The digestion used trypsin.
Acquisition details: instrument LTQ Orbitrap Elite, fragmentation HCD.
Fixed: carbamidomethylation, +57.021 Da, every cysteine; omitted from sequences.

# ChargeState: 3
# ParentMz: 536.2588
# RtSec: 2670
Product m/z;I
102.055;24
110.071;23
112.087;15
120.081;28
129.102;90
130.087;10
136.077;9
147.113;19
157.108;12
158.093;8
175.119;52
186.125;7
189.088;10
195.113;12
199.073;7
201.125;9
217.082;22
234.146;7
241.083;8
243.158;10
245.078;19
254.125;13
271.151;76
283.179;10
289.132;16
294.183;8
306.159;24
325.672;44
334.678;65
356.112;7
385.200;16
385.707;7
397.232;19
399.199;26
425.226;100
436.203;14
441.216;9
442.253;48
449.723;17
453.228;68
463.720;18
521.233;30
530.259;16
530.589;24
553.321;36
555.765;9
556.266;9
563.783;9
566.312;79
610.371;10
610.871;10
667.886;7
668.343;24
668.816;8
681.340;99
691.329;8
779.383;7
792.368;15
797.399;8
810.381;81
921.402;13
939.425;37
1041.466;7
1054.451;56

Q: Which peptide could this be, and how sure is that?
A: RNPGKDEEDLFMR
P(correct): 99%
Alternative assignments: none

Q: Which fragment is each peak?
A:
425.226: b(4)
681.340: y(5)
810.381: y(6)
566.312: y(4)
271.151: b(2)
453.228: y(3)
334.678: b(6)^2+
1054.451: y(8)
175.119: y(1)
325.672: b(6)-18^2+
939.425: y(7)
553.321: b(5)
521.233: b(9)^2+
120.081: imm F
399.199: b(7)^2+
530.589: prec-17^3+
668.343: b(6)
306.159: y(2)
102.055: imm E
217.082: int. DE-28
397.232: a(4)
245.078: int. DE
463.720: b(8)^2+
289.132: y(2)-17
530.259: prec-18^3+
112.087: imm R-17
792.368: y(6)-18
436.203: y(3)-17
254.125: b(2)-17
157.108: y(1)-18
243.158: a(2)
283.179: int. PGK
158.093: y(1)-17
668.816: y(11)^2+
779.383: b(7)-18
1041.466: b(9)
186.125: int. GK

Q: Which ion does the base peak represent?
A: m/z 425.226: b(4), the first 4 residues (RNPG), charge 1+.

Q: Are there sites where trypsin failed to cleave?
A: Yes; the enzyme missed 2, after R1 and K5.

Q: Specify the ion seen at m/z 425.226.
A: The ion b(4) accounts for m/z 425.226: the first 4 residues (RNPG), charge 1+.